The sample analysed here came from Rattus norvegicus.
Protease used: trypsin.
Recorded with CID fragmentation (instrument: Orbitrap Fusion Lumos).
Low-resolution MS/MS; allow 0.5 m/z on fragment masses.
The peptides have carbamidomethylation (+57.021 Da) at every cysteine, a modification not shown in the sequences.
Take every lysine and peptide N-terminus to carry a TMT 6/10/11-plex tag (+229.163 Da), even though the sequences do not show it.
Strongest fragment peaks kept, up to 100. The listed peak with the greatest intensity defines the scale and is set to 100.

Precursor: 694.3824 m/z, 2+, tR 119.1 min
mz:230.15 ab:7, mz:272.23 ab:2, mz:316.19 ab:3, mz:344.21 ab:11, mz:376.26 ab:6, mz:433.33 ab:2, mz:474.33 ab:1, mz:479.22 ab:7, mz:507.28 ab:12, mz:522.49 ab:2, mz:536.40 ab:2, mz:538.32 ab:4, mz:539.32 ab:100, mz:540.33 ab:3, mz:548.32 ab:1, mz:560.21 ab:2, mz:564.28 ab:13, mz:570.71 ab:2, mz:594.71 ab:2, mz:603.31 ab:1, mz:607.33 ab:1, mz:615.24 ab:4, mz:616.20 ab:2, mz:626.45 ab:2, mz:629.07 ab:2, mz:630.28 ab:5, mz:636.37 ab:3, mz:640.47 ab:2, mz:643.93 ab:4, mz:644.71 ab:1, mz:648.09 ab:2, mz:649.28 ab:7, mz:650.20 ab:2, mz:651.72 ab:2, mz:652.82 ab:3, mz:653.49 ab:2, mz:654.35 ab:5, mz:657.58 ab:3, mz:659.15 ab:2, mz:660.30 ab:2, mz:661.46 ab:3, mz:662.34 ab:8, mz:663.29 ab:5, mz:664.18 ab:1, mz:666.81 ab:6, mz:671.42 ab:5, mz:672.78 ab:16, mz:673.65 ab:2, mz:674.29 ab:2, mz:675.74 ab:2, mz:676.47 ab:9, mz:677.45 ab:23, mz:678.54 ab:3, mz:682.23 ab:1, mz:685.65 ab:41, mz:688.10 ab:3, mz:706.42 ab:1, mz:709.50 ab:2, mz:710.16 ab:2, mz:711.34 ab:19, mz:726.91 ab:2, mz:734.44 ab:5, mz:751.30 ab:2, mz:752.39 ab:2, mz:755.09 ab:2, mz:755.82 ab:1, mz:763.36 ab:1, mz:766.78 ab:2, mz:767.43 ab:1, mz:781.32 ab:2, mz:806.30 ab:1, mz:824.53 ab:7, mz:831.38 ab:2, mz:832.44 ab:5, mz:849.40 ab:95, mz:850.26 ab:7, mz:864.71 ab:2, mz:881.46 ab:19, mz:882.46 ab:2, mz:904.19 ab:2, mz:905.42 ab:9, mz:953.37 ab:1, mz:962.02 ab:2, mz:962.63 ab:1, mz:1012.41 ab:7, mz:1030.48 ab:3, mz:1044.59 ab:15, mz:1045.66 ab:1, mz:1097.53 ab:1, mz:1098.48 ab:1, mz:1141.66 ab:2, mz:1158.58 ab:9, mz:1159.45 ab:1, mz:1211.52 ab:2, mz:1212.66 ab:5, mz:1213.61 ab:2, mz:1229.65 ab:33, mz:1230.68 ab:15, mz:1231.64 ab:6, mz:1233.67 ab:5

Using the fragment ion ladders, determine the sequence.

Precursor m/z 694.3824 at 2+ works out to 1386.750 Da neutral mass.

The y ladder begins at 19.018 (water plus a proton) and is read from the C-terminus:
y1 376.26: +357.24 = K(+229.16)
y2 539.32: +163.06 = Y
y3 654.35: +115.03 = D
y4 711.34: +56.99 = G
y5 824.53: +113.19 = L/I
y6 881.46: +56.93 = G
y7 1044.59: +163.13 = Y
MH+ exceeds the last y ion by 343.17, corresponding to N with the terminal +229.16

Stepping through the b ions from the N-terminus, beginning from a proton (1.007):
b1 344.21: +343.20 = N with the terminal +229.16
b2 507.28: +163.07 = Y
b3 564.28: +57.00 = G
b4 677.45: +113.17 = L/I
b5 734.44: +56.99 = G
b6 849.40: +114.96 = D
b7 1012.41: +163.01 = Y
From: last b ion; to: whole peptide (MH+ - H2O); difference: 357.34 = K(+229.16)

Peptide matched to the spectrum: NYGIGDYK, computed mass 1386.755 Da. The mass differences alone cannot distinguish L from I.

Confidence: 99%
Peak identities: 376.26 -> y1+, 539.32 -> y2+, 654.35 -> y3+, 711.34 -> y4+, 824.53 -> y5+, 881.46 -> y6+, 1044.59 -> y7+, 344.21 -> b1+, 507.28 -> b2+, 564.28 -> b3+, 677.45 -> b4+, 734.44 -> b5+, 849.40 -> b6+, 1012.41 -> b7+, 636.37 -> y3-H2O+, 660.30 -> b4-NH3+, 832.44 -> b6-NH3+, 316.19 -> a1+, 479.22 -> a2+, 685.65 -> precursor-H2O++, 540.33 -> y2+ 13C, 678.54 -> b4+ 13C, 850.26 -> b6+ 13C, 882.46 -> y6+ 13C, 1045.66 -> y7+ 13C